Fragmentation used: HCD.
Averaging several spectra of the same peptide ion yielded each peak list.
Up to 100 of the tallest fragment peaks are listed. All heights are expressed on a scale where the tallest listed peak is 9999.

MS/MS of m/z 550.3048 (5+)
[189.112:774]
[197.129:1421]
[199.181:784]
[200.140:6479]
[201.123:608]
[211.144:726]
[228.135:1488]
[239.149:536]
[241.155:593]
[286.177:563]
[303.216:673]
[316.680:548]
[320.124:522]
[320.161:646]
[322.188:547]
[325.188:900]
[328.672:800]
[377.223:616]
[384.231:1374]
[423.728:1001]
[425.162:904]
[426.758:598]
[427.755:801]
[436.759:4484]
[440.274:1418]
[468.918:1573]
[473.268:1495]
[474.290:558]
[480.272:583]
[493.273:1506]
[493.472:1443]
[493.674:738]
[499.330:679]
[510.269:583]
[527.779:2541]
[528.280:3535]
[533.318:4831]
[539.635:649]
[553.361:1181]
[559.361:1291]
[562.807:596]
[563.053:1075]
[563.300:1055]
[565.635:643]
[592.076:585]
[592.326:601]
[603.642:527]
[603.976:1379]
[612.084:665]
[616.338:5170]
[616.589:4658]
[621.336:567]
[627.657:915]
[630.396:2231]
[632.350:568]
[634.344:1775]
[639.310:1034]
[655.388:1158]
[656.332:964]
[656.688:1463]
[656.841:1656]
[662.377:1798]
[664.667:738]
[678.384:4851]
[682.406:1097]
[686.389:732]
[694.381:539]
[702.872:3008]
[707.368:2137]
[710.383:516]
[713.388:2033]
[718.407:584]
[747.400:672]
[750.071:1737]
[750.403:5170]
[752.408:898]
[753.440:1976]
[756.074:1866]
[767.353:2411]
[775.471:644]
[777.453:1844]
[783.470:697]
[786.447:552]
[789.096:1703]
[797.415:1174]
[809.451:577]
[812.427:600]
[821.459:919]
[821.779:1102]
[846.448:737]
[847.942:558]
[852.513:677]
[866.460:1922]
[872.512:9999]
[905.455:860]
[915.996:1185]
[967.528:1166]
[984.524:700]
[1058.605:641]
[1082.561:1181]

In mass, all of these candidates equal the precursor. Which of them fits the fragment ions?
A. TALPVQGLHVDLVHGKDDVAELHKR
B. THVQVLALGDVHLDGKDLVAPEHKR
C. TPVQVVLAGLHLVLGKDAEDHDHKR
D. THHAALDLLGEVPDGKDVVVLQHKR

Best fit: A
Per candidate, the matched b and y ions number 24 for A, 4 for B, 2 for C and 4 for D.

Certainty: very strong, 99%
What each peak is:
  303.216 y2
  440.274 y3
  553.361 y4
  682.406 y5
  753.440 y6
  377.223 y6++
  852.513 y7
  426.758 y7++
  967.528 y8
  1082.561 y9
  634.344 y11++
  702.872 y12++
  468.918 y12+++
  752.408 y13++
  539.635 y14+++
  866.460 y15++
  915.996 y16++
  984.524 y17++
  656.688 y17+++
  694.381 y18+++
  713.388 y19+++
  756.074 y20+++
  789.096 y21+++
  493.273 y22^5
  286.177 b3
  325.188 internal PVQ
  632.350 internal PVQGLH
  493.472 y22^5 isotope
  493.674 y22^5 2nd isotope